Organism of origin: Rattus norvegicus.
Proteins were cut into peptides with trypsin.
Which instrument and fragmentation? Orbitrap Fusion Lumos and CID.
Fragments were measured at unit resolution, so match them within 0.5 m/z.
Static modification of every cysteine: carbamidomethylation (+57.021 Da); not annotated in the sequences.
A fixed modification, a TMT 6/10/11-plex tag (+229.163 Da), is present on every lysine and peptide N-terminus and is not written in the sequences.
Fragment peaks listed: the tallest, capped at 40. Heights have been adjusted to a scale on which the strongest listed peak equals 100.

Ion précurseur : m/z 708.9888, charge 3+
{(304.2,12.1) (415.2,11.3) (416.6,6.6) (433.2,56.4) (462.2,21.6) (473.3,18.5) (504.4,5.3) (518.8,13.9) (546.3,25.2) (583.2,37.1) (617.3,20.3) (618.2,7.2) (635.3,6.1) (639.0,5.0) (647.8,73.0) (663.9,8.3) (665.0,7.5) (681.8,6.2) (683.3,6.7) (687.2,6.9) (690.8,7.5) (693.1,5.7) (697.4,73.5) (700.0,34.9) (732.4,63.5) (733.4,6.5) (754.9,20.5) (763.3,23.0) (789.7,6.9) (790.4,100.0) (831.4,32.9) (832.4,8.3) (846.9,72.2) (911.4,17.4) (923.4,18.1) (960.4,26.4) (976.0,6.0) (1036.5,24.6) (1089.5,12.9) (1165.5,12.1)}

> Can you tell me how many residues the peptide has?
15 residues in total.

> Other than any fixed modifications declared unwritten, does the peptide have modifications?
No, there is none to report.

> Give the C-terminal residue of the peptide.
Arginine [R].

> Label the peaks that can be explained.
304.2	y(2)
415.2	y(3)-H2O
433.2	y(3)
462.2	b(5)++
504.4	b(2)
518.8	b(6)++
546.3	y(4)
583.2	b(7)++
617.3	y(5)
635.3	b(3)
639.0	b(8)-H2O++
647.8	b(8)++
681.8	y(11)++
697.4	b(9)++
732.4	y(6)
733.4	y(6) iso1
754.9	b(10)++
763.3	b(4)
790.4	b(11)++
831.4	y(7)
832.4	y(7) iso1
846.9	b(12)++
911.4	b(13)++
923.4	b(5)
960.4	y(8)
976.0	b(14)++
1036.5	b(6)
1089.5	y(9)
1165.5	b(7)

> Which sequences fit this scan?
CNMQCLEEVDALEER - 99%

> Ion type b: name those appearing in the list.
b2, b3, b4, b5, b6, b7, b8, b9, b10, b11, b12, b13 and b14.

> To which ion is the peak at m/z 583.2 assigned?
Ion: b(7)++. m/z: 583.2. Corresponds to the first 7 residues (CNMQCLE), charge 2+.